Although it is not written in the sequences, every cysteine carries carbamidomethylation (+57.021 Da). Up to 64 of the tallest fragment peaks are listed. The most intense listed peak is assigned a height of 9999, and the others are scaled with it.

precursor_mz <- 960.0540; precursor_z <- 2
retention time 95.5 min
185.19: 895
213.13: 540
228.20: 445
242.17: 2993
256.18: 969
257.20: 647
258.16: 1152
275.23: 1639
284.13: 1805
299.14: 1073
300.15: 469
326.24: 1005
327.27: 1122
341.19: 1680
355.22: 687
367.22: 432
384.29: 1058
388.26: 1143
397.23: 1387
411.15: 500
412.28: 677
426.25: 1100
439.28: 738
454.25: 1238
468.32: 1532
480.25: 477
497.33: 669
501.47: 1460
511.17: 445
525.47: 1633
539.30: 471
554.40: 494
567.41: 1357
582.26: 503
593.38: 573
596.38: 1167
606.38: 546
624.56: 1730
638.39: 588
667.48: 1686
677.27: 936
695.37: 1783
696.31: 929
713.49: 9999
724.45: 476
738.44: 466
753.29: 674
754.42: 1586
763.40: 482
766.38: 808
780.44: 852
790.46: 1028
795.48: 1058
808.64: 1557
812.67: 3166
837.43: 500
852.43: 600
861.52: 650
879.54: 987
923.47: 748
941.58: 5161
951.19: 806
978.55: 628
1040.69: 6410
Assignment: ALGLGPWLAVEVPDLIQK
Certainty: confident
Precursor error: +0.3 ppm
Bond coverage: 13 of 17
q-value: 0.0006
Peptide ends: one end was not made by the enzyme
Stretches of unproven order: A1-L2, P6-W7, P13-D14, Q17-K18
Labelled peaks:
m/z 275.23: y2
m/z 388.26: y3
m/z 501.47: y4
m/z 713.49: y6
m/z 812.67: y7
m/z 941.58: y8
m/z 1040.69: y9
m/z 754.42: y13^2
m/z 185.19: b2
m/z 242.17: b3
m/z 355.22: b4
m/z 412.28: b5
m/z 695.37: b7
m/z 808.64: b8
m/z 879.54: b9
m/z 978.55: b10
m/z 258.16: y2-NH3
m/z 795.48: y7-NH3
m/z 790.46: b8-H2O
m/z 861.52: b9-H2O
m/z 327.27: a4
m/z 384.29: a5
m/z 667.48: a7
m/z 780.44: a8
m/z 951.19: parent-H2O^2
m/z 696.31: b7 M+1

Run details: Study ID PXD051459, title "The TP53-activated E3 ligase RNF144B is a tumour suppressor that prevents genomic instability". The sample comes from Mus musculus. Experimental condition: material: oncogene-expressing (E1A, HRas G12V) mouse embryonic fibroblasts; genotype: Rnf144b knockdown (shRNA); medium: DMEM with 10% FBS. Proteins were subjected to digestion with trypsin. Setup: Orbitrap Eclipse, HCD. Fragment tolerance: 0.5 m/z.